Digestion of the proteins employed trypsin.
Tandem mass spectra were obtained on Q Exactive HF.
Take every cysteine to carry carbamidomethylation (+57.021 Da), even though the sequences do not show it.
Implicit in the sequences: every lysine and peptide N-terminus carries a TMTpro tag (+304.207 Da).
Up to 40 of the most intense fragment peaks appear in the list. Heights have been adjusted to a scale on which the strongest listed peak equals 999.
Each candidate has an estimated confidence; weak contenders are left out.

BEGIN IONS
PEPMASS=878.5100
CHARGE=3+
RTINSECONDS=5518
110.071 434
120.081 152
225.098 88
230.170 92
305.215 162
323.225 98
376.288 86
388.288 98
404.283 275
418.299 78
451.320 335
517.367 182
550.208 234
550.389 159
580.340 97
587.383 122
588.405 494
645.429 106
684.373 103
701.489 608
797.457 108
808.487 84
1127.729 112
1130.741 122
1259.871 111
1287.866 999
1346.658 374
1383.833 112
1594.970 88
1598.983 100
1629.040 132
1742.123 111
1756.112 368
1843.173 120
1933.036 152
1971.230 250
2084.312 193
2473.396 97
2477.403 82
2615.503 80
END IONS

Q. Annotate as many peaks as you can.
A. 110.071 = imm H, 120.081 = imm F, 225.098 = internal HS, 305.215 = intact tag, 376.288 = a1, 404.283 = b1, 517.367 = b2, 550.208 = y4, 587.383 = internal PGK, 588.405 = b3, 684.373 = internal PPFLTQ, 701.489 = b4, 1259.871 = a7, 1287.866 = b7, 1346.658 = y11, 1629.040 = b10, 1742.123 = b11, 1843.173 = b12, 1933.036 = y14, 1971.230 = b13, 2084.312 = b14

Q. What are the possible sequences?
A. VLALPGKPPFLTQLHSCF [near certain]

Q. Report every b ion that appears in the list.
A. b1, b2, b3, b4, b7, b10, b11, b12, b13 and b14.